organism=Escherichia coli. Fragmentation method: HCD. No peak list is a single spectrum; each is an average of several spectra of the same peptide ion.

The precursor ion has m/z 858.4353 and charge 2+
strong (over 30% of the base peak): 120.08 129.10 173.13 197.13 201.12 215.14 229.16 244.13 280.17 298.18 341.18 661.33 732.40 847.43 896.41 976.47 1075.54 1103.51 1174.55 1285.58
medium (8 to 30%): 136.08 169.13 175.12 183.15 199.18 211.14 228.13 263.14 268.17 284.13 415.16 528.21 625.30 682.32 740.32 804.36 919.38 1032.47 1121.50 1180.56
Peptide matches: {"EMPVAIVEN[Deamidated]GTAVTQR": 0.90}
Modifications: deamidation on N9
Molecular formula: C72H122N20O26S
Taxon: Escherichia coli
Labelled peaks: 175.12 [y1], 732.40 [y7], 847.43 [y8], 976.47 [y9], 1075.54 [y10]